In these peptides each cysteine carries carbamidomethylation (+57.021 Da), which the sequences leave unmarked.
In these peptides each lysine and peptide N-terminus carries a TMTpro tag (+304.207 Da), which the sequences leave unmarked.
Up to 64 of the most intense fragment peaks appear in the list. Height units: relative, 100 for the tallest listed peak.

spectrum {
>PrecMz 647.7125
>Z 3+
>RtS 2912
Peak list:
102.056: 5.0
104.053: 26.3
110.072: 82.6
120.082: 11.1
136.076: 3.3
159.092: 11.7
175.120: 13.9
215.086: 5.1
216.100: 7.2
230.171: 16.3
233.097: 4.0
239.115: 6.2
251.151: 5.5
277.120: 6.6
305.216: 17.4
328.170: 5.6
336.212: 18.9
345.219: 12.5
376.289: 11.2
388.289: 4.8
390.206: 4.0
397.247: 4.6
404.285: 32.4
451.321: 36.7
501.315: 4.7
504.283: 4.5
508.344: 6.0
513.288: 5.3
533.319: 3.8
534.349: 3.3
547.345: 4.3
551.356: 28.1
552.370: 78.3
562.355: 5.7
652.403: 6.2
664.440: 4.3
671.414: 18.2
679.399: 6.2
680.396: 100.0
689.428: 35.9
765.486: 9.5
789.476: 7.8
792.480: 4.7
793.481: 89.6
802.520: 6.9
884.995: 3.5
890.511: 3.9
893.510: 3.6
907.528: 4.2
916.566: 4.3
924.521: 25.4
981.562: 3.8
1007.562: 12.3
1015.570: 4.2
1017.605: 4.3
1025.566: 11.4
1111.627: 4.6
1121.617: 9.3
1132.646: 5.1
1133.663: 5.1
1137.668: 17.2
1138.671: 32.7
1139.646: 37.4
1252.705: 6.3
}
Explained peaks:
- immonium E, 102.056
- immonium M, 104.053
- immonium H, 110.072
- immonium F, 120.082
- internal MT-H2O, 215.086
- internal TN, 216.100
- internal MT, 233.097
- internal HT, 239.115
- internal LH, 251.151
- internal FE, 277.120
- cleaved tag, 305.216
- y3-H2O 2+, 336.212
- y3 2+, 345.219
- a1, 376.289
- internal FEL, 390.206
- b1, 404.285
- y1, 451.321
- y10 3+, 513.288
- b2, 551.356
- y2, 552.370
- a3, 652.403
- y3-H2O, 671.414
- b3, 680.396
- y3, 689.428
- a4, 765.486
- b4, 793.481
- y4, 802.520
- b5, 924.521
- b6-H2O, 1007.562
- y6, 1017.605
- b6, 1025.566
- b8, 1252.705
Top hit: VFELMTNLHTK
Match probability: 99%
Alternative assignments: none found
Mods: only the fixed ones; Precursor error: +5.5 ppm; Protein match: Proteasome activator complex subunit 1 (Psme1, P97371); Position in protein: 156-166; Organism: Mus musculus; Residues whose order the peaks leave open: none
Likely interfering peptide: VFLENVIR (2+), giving y1 175.120, y4 501.315, b3 664.440, y7 890.511, b5 907.528

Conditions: The sample was prepared from Mus musculus. Sample conditions: material: medial prefrontal cortex. The protease used was trypsin. Source instrument: Orbitrap Fusion Lumos.